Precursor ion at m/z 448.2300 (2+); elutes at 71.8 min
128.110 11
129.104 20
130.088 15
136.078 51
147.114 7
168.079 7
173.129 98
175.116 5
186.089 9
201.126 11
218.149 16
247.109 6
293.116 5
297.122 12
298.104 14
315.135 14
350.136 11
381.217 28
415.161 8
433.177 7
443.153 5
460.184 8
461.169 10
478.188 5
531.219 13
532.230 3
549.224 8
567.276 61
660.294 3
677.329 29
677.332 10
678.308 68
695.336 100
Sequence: SLQGEYAK, probability 0.95
Modifications: none | Formula: C39H62N10O14 | Theoretical neutral mass: 894.4447 Da | Intensity explained: 79% | Neutral mass: 894.445 Da
Peak identities:
128.110 11 unknown
129.104 20 y1-H2O
130.088 15 y1-NH3
136.078 51 immonium Y
147.114 7 y1
168.079 7 unknown
173.129 98 a2
175.116 5 unknown
186.089 9 int(QG)
201.126 11 b2
218.149 16 y2
247.109 6 unknown
293.116 5 int(EY)
297.122 12 unknown
298.104 14 unknown
315.135 14 unknown
350.136 11 int(GEY)
381.217 28 y3
415.161 8 unknown
433.177 7 unknown
443.153 5 unknown
460.184 8 unknown
461.169 10 unknown
478.188 5 unknown
531.219 13 unknown
532.230 3 unknown
549.224 8 unknown
567.276 61 y5
660.294 3 b6-H2O
677.329 29 y6-H2O
677.332 10 unknown
678.308 68 b6
695.336 100 y6

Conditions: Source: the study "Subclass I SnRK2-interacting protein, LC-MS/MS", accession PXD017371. organism=Arabidopsis thaliana. Co-IP with anti-GFP MicroBeads, in-gel Trypsin/Lys-C digestion, GL-Tip SDB/GC desalting; nanoLC (C18 monolithic column) with TripleTOF 5600, top 20 data-dependent MS/MS. The digestion used trypsin. Mass spectrometer used: TripleTOF 5600.